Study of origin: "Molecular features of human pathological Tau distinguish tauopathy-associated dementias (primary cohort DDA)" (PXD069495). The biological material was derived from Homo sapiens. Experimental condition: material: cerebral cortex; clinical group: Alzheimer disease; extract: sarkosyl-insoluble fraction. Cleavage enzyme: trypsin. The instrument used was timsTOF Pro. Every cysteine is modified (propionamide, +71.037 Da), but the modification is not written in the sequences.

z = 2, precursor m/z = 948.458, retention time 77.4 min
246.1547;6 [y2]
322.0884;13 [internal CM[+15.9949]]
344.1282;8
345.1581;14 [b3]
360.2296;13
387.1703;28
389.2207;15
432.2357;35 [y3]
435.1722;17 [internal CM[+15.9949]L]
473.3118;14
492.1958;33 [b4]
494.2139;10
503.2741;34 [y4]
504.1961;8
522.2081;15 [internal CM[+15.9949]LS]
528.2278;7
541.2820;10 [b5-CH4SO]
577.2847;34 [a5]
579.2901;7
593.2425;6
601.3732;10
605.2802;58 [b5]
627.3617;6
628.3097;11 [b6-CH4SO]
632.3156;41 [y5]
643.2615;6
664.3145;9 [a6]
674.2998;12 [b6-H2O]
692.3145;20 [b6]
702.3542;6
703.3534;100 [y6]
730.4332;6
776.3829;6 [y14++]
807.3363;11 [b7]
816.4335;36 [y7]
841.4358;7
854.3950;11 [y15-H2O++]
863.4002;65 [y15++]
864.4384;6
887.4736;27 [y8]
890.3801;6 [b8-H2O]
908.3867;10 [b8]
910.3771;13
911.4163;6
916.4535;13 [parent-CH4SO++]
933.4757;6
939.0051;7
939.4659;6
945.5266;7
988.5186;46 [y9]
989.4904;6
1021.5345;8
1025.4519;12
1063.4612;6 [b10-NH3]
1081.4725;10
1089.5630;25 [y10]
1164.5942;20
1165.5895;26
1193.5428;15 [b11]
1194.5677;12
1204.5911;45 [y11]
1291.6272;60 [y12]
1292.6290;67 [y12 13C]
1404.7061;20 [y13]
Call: AVCM[+15.9949]LSN[+0.9840]TTAIAEAWAR
Confidence in the match: 0.99
Alternatives: none
Mods: oxidation on M4 and deamidation on N7 | Molecular formula: C80H130N22O27S2 | Explained intensity: 75% | Backbone bonds with an ion: 14 of 16 | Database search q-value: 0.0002 | Precursor neutral mass: 1894.901 Da